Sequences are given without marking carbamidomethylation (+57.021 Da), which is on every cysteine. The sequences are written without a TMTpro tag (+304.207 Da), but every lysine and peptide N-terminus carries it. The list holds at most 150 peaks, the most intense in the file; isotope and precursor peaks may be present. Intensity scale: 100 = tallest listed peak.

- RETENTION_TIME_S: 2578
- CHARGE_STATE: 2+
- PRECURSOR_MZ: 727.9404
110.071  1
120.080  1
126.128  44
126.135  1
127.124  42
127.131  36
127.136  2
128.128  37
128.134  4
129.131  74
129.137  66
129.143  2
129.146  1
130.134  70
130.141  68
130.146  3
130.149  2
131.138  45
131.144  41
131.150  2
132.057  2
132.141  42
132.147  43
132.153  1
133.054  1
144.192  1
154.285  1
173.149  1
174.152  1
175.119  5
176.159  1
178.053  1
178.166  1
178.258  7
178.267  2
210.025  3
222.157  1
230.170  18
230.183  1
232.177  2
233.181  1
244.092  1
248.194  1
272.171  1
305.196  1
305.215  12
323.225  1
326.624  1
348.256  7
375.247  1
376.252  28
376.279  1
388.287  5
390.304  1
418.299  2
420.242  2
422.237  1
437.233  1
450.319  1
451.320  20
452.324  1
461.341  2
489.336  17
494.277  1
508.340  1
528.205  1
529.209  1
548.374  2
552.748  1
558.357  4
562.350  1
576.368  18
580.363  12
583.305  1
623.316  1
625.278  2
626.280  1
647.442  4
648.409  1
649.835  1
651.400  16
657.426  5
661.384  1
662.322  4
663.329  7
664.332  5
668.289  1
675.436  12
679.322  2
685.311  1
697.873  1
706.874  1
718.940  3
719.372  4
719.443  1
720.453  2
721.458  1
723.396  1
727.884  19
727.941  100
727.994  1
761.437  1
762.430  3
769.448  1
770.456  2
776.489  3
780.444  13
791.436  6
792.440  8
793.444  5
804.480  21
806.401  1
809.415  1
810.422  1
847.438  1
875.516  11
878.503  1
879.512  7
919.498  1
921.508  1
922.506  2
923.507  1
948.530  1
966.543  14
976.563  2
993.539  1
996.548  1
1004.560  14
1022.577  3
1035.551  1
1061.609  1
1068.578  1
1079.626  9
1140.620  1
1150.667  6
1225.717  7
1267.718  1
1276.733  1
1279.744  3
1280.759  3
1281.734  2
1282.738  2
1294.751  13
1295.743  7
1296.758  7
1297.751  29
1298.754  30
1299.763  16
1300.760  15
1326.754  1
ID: ALSVEAEK (secure, 99%)
Calculated mass: 1453.8637 Da
Intensity explained: 76%
Peaks accounted for: 126.128 tag reporter | 126.135 tag reporter | 127.124 tag reporter | 127.131 tag reporter | 127.136 tag reporter | 128.128 tag reporter | 128.134 tag reporter | 129.131 tag reporter | 129.137 tag reporter | 129.143 tag reporter | 129.146 tag reporter | 130.134 tag reporter | 130.141 tag reporter | 130.146 tag reporter | 131.138 tag reporter | 131.144 tag reporter | 131.150 tag reporter | 132.141 tag reporter | 132.147 tag reporter | 132.153 tag reporter | 305.215 whole tag | 348.256 a(1) | 376.252 b(1) | 451.320 y(1) | 452.324 y(1) isotope | 461.341 a(2) | 489.336 b(2) | 548.374 a(3) | 558.357 b(3)-H2O | 562.350 y(2)-H2O | 576.368 b(3) | 580.363 y(2) | 647.442 a(4) | 651.400 y(3) | 657.426 b(4)-H2O | 675.436 b(4) | 718.940 precursor-H2O++ | 719.443 precursor-H2O++ isotope | 727.941 precursor++ | 762.430 y(4)-H2O | 776.489 a(5) | 780.444 y(4) | 804.480 b(5) | 875.516 b(6) | 879.512 y(5) | 948.530 y(6)-H2O | 966.543 y(6) | 976.563 a(7) | 1004.560 b(7) | 1061.609 y(7)-H2O | 1079.626 y(7)

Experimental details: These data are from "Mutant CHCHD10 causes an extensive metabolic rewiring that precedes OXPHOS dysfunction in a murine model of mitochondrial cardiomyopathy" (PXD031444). Material from Mus musculus was analysed. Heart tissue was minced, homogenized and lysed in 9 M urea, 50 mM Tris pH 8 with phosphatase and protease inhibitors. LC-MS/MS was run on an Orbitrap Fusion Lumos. Digestion: trypsin. Peptides were fragmented with HCD and the spectra were recorded on Orbitrap Fusion Lumos.